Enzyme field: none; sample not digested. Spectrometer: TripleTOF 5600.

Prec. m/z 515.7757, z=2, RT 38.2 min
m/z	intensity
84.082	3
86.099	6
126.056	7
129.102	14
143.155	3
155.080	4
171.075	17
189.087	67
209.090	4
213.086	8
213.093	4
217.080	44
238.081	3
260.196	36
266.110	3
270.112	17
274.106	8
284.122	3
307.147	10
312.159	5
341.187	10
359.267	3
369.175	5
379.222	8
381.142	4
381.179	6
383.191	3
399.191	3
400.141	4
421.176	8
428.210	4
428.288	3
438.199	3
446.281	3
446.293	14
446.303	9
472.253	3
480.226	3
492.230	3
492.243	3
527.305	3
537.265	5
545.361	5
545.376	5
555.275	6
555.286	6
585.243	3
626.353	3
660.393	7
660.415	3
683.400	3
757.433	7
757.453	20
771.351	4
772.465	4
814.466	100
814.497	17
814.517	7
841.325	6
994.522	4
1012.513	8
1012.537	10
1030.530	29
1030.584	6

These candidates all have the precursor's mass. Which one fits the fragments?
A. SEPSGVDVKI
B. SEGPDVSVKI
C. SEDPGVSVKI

Selected: B, SEGPDVSVKI.

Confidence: almost certain, 99%
Explained peaks: y2 (260.196) | y3 (359.267) | y4 (446.293) | y5 (545.361) | y6 (660.393) | y7 (757.453) | y7++ (379.222) | y8 (814.466) | y9++ (472.253) | b2 (217.080) | b3 (274.106) | b6 (585.243) | b8 (771.351) | y4-H2O (428.288) | a2 (189.087) | GP internal (155.080) | PD internal (213.086) | EGP internal (284.122) | GPDV internal (369.175) | PDVSVK internal (626.353) | imm K-NH3 (84.082) | imm L/I (86.099)